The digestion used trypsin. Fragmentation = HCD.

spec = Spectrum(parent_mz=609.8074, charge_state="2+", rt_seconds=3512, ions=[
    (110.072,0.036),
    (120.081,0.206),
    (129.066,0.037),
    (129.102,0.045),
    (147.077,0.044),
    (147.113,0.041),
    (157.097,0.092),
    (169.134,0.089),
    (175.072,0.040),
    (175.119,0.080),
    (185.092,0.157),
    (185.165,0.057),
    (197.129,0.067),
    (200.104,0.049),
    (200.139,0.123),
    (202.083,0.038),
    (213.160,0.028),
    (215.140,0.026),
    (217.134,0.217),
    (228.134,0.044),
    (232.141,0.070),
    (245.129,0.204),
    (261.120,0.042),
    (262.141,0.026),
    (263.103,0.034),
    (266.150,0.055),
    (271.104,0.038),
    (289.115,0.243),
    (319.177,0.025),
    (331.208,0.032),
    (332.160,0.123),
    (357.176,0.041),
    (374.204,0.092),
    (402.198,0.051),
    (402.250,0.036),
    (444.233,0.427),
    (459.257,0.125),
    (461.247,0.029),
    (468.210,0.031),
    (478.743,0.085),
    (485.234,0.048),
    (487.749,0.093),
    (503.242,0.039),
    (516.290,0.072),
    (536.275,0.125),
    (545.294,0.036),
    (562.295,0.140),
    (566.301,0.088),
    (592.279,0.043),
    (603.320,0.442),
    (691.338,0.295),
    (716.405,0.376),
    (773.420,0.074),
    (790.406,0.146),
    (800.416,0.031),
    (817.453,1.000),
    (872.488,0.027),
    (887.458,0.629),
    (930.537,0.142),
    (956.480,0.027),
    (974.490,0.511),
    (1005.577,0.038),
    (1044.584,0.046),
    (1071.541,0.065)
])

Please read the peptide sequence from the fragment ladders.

Given a precursor m/z of 609.8074 and a charge of 2+, the neutral mass equals 1217.600 Da.

For the y series, read from the C-terminus and start from water plus a proton (19.018):
y1 175.119: +156.101 = R
y? 461.247: +286.128 = an unread stretch
y? 562.295: +101.048 = T
y? 691.338: +129.043 = E
y? 790.406: +99.068 = V
y? 887.458: +97.052 = P
y? 974.490: +87.032 = S
y? 1071.541: +97.051 = P
Step from the last y ion to MH+: 147.07 = F

b series, N-terminal end first, starting from the mass of a proton (1.007):
b2 245.129: +244.122 = possibly F + P, or L/I + M (order not shown)
b3 332.160: +87.031 = S

Reading, N- to C-terminus: FPSPVET<gap 286.128>R (unresolved stretches are given as masses).

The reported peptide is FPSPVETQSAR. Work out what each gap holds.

286.128 Da is QSA, whose residues add up to 286.128.
The peptide's calculated mass is 1217.604 Da.

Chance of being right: 99%
Peak annotations:
m/z 175.119: y1
m/z 461.247: y4
m/z 562.295: y5
m/z 691.338: y6
m/z 790.406: y7
m/z 887.458: y8
m/z 444.233: y8 2+
m/z 974.490: y9
m/z 487.749: y9 2+
m/z 1071.541: y10
m/z 536.275: y10 2+
m/z 245.129: b2
m/z 332.160: b3
m/z 956.480: y9-H2O
m/z 478.743: y9-H2O 2+
m/z 217.134: a2
m/z 157.097: int. PS-CO
m/z 169.134: int. PV-CO
m/z 185.092: int. PS
m/z 197.129: int. PV
m/z 120.081: Imm-F